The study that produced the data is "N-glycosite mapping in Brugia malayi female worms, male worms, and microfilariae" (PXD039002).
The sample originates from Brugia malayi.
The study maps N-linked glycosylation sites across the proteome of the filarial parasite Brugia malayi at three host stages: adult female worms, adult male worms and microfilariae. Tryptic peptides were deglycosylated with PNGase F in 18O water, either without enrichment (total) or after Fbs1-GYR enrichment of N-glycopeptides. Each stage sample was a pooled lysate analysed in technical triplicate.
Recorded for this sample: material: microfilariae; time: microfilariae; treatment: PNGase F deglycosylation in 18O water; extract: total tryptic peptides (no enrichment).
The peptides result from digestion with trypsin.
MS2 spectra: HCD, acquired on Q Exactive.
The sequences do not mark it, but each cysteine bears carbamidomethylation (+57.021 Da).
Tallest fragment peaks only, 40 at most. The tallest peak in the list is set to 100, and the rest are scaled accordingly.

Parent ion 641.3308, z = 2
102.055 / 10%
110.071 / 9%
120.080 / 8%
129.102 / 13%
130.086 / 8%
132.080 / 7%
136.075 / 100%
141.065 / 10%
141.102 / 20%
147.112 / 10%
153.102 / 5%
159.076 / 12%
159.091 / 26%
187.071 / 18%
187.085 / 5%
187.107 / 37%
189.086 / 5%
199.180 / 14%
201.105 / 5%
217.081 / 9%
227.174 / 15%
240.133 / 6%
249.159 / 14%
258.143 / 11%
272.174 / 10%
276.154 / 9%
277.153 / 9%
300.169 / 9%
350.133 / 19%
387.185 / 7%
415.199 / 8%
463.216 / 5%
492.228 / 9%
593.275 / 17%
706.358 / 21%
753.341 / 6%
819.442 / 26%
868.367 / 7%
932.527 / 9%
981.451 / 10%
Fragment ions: 102.055 -> immonium E, 129.102 -> y1-H2O+, 130.086 -> y1-NH3+, 136.075 -> immonium Y, 147.112 -> y1+, 159.076 -> a2+, 187.071 -> b2+, 189.086 -> int. TS, 199.180 -> int. LL-CO, 217.081 -> int. SE, 227.174 -> int. LL, 249.159 -> int. YL-CO, 258.143 -> y2-H2O+, 276.154 -> y2+, 277.153 -> int. YL, 350.133 -> b3+, 387.185 -> y3-H2O+, 463.216 -> b4+, 492.228 -> y4+, 593.275 -> y5+, 706.358 -> y6+, 819.442 -> y7+, 932.527 -> y8+
Putative peptide: GEYLLLTSEEK
Assignment confidence: 99%
Formula: C57H92N12O21; Intensity explained: 66%; Cleavages seen: 8 of 10; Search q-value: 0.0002; Source protein: L-2-hydroxyglutarate dehydrogenase, mitochondrial (Bm6576, A0A4E9FV65); Residues: 275-285; Taxon: Brugia malayi; Residues whose order the peaks leave open: G1-E2, S8-E9